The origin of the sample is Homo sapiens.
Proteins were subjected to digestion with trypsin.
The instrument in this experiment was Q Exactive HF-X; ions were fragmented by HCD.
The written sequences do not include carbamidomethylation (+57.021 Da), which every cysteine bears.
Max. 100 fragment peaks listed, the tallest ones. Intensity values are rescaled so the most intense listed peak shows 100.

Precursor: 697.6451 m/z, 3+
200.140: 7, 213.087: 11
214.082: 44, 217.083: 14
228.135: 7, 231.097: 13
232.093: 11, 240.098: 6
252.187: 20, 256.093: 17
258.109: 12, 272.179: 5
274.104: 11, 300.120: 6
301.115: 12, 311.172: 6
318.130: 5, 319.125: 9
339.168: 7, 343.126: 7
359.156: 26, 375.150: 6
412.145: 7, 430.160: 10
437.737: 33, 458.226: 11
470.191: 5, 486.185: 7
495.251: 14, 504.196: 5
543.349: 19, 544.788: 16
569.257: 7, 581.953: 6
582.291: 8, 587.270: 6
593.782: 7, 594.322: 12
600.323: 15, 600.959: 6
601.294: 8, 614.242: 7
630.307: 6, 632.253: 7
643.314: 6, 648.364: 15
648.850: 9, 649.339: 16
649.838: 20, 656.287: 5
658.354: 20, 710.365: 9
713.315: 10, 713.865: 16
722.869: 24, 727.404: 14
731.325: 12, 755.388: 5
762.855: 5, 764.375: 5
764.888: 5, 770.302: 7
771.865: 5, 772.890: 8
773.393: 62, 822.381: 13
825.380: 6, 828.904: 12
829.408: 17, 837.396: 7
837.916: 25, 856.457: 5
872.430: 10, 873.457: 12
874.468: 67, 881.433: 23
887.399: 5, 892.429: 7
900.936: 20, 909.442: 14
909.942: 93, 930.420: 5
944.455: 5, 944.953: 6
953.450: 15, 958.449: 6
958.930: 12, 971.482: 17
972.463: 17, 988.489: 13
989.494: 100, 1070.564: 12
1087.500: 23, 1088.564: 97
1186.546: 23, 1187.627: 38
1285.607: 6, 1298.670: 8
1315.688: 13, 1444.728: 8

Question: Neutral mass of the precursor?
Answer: Neutral mass: 2089.913 Da; formula: (m/z − 1.00728) × 3.

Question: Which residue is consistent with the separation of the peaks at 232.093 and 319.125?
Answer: That is a gap of 87.032, so it matches serine (S) (residue mass 87.032).

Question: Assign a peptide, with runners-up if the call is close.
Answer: SSGSETEQVVDFS(ph)DR(+6)ETK(+4), 0.99

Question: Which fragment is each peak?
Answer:
internal-QV-CO 200.140
internal-ET-H2O 213.087
b3-H2O 214.082
internal-SE 217.083
internal-QV 228.135
internal-ET 231.097
b3 232.093
internal-EQ-H2O 240.098
y2 252.187
internal-GSE-H2O 256.093
internal-EQ 258.109
y4^2 272.179
internal-GSE 274.104
internal-SET-H2O 300.120
b4-H2O 301.115
internal-SET 318.130
b4 319.125
internal-TEQ 359.156
internal-GSET 375.150
b5-H2O 430.160
y7-H3PO4^2 437.737
internal-TEQV 458.226
y8-H3PO4^2 495.251
y4 543.349
y9-H3PO4^2 544.788
y9^2 593.782
y10-H3PO4^2 594.322
y10^2 643.314
y11-H3PO4^2 658.354
y12-H3PO4^2 722.869
y6-H3PO4 727.404
y12-H2O^2 762.855
y12^2 771.865
y13-H3PO4^2 773.393
y13^2 822.381
y6 825.380
y14-H3PO4^2 837.916
y7-H3PO4 874.468
y15-H3PO4^2 881.433
y16-H3PO4^2 909.942
y15^2 930.420
y17-H3PO4^2 953.450
y16^2 958.930
y8-H3PO4 989.494
y9-H3PO4 1088.564
y9 1186.546
y10-H3PO4 1187.627
y10 1285.607
y11-H3PO4 1315.688
y12-H3PO4 1444.728

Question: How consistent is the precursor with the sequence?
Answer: That is an error of +2.3 ppm, since the calculated m/z is 697.6435.